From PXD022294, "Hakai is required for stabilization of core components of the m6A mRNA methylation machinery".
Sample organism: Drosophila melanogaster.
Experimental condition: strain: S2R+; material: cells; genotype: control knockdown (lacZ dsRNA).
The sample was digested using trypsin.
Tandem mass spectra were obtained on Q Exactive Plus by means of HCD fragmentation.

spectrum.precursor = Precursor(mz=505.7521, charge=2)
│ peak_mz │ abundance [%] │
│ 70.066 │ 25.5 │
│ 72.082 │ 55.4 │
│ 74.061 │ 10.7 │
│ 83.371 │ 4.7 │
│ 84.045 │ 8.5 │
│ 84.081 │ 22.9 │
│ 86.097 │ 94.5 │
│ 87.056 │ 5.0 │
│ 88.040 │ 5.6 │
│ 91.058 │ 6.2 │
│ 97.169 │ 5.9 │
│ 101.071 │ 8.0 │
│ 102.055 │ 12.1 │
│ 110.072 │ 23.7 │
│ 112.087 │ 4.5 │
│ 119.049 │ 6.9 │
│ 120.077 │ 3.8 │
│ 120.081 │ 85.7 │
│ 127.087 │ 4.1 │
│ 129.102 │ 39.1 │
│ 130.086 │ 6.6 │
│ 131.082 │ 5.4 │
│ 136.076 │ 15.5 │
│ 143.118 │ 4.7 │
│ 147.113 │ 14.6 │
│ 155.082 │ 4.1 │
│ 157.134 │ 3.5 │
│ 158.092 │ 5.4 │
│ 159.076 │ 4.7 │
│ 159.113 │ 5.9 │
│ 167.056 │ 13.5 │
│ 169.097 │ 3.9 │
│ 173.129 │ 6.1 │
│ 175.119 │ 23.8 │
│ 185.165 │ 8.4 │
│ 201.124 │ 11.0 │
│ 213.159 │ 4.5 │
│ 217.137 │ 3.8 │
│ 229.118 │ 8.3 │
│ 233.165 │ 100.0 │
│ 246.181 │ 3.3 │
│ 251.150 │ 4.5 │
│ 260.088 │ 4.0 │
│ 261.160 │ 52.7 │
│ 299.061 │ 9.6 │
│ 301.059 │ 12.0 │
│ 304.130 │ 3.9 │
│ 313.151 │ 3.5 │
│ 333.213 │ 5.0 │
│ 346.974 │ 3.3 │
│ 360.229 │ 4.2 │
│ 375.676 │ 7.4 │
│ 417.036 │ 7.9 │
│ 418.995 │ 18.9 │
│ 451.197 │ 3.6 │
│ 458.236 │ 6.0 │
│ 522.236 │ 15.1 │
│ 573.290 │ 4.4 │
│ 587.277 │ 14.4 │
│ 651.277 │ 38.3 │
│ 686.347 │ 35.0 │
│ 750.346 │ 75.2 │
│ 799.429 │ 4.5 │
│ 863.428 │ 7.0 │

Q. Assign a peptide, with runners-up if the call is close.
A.
1. FLVEAM(ox)ER (99%)

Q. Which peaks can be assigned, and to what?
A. 175.119 y1, 451.197 y3, 522.236 y4, 651.277 y5, 750.346 y6, 375.676 y6++, 863.428 y7, 261.160 b2, 360.229 b3, 158.092 y1-NH3, 458.236 y4-CH4SO, 587.277 y5-CH4SO, 686.347 y6-CH4SO, 799.429 y7-CH4SO, 233.165 a2, 185.165 internal LV-CO, 201.124 internal VE-CO, 213.159 internal LV, 229.118 internal VE, 72.082 Imm-V, 84.045 Imm-E-H2O, 86.097 Imm-L/I, 102.055 Imm-E, 112.087 Imm-R-NH3, 120.081 Imm-F

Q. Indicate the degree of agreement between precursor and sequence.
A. The m/z should be 505.7524 in theory, so the error is -0.6 ppm.

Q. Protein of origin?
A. Ubiquitin carboxyl-terminal hydrolase 36 (scny, Q9VRP5), residues 268 to 275.

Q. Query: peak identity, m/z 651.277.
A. The peak at m/z 651.277 belongs to y5, i.e. the last 5 residues (EAMER), charge 1+.

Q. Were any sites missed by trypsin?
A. It has none.